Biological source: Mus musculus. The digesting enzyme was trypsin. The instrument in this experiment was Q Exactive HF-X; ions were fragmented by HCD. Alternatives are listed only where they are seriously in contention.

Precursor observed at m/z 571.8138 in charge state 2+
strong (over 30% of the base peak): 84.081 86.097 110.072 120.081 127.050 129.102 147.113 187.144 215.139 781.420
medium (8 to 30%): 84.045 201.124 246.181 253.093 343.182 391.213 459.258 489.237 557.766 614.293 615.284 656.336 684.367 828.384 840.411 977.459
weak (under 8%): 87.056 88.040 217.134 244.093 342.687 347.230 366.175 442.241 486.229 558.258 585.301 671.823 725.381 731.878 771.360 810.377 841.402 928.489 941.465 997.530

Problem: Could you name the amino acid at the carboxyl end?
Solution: K, lysine.

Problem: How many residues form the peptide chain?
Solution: 10 residues long.

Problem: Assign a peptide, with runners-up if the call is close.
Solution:
1. TLFPPQPQSK, probability 0.99

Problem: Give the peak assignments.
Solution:
84.045	imm. Q-NH3
84.081	imm. K-NH3
86.097	imm. L/I
120.081	imm. F
129.102	y1-H2O
147.113	y1
187.144	a2
215.139	b2
342.687	y6^2
391.213	y7^2
459.258	b4
684.367	b6
781.420	b7
928.489	y8

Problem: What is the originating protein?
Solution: Zinc finger protein 609 (Znf609, Q8BZ47), residues 877 to 886 (not unique: other genes encoding it, 1).

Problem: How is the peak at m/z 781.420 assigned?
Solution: m/z 781.420 = b7; the first 7 residues (TLFPPQP), charge 1+.

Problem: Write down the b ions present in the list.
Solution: b2, b4, b6 and b7.